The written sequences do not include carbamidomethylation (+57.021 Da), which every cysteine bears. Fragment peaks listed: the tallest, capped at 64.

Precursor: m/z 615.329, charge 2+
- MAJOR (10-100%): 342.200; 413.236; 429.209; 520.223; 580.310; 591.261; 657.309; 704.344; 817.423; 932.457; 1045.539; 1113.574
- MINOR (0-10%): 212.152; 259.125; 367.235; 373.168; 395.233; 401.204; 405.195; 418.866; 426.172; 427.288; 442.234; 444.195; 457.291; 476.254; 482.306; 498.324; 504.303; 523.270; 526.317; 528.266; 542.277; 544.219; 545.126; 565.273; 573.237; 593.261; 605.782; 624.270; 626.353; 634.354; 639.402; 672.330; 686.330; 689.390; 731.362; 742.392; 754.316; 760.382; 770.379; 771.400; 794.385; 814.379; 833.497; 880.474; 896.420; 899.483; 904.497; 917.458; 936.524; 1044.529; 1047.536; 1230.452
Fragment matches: 405.20 y(3)+ | 520.22 y(4)+ | 591.26 y(5)+ | 704.34 y(6)+ | 817.42 y(7)+ | 932.46 y(8)+ | 1045.54 y(9)+ | 523.27 y(9)++ | 413.24 b(4)+ | 526.32 b(5)+ | 639.40 b(6)+ | 259.13 y(2)-NH3+ | 573.24 y(5)-H2O+ | 686.33 y(6)-H2O+ | 395.23 b(4)-H2O+ | 498.32 a(5)+ | 342.20 int LLD | 373.17 int DEK
Candidates, best first:
* ALLDILADEKE (0.99)
Molecular formula: C54H92N12O20
Share of listed intensity explained: 69%
Bonds covered: 7 of 10
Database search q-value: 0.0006
Measured neutral mass: 1228.643 Da

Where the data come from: Protein cleavage by trypsin. Instrument used: timsTOF Pro.